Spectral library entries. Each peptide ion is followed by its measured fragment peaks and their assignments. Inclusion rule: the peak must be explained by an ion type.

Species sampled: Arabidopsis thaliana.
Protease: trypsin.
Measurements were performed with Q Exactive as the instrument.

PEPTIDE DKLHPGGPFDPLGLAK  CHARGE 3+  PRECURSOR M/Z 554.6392
475.256 <11> "b9^2"
479.273 <15> "y9^2"
501.349 <10> "y5"
532.763 <25> "b10^2"
571.251 <40> "internal PGGPFD"
584.821 <57> "y12^2"
598.393 <100> "y6"
705.369 <37> "b7"
713.421 <32> "y7"
860.497 <26> "y8"
957.551 <18> "y9"
1014.567 <16> "y10"
1064.514 <28> "b10"
1071.578 <22> "y11"
1168.639 <26> "y12"
Est. probability: 0.99

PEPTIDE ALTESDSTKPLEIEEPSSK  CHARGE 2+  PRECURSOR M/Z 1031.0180
418.229 <36> "y4"
529.268 <6> "y5-H2O"
547.273 <9> "y5"
617.278 <5> "b6"
676.315 <9> "y6"
686.302 <2> "b7-H2O"
704.315 <3> "b7"
711.355 <8> "internal PLEIEE"
722.879 <2> "y13^2"
789.406 <10> "y7"
805.359 <3> "b8"
823.919 <9> "y15^2"
888.437 <7> "y16^2"
915.449 <3> "b9-H2O"
918.449 <6> "y8"
933.462 <6> "b9"
938.956 <24> "y17^2"
995.506 <3> "y18^2"
1013.503 <4> "y9-H2O"
1022.010 <25> "precursor-H2O^2"
1128.581 <100> "y10"
1256.677 <22> "y11"
1272.639 <6> "b12"
1357.714 <18> "y12"
1444.749 <19> "y13"
1514.762 <15> "b14"
1559.789 <12> "y14"
1643.799 <69> "b15"
1646.826 <18> "y15"
Est. probability: 0.99

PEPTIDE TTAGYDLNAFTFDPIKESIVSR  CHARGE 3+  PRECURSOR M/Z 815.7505
514.813 <12> "y9^2"
561.339 <9> "y5"
572.318 <4> "y10^2"
690.383 <13> "y6"
696.384 <13> "y12^2"
769.916 <24> "y13^2"
805.436 <24> "y14^2"
818.483 <15> "y7"
853.948 <6> "y15-NH3^2"
862.458 <44> "y15^2"
918.999 <31> "y16^2"
967.503 <6> "y17-H2O^2"
976.512 <51> "y17^2"
1028.613 <100> "y9"
1058.044 <19> "y18^2"
1077.540 <7> "y19-H2O^2"
1086.555 <51> "y19^2"
1113.572 <7> "y20-NH3^2"
1143.647 <28> "y10"
1290.711 <34> "y11"
1391.758 <70> "y12"
1538.825 <55> "y13"
1609.858 <26> "y14"
1723.912 <22> "y15"
Est. probability: 0.99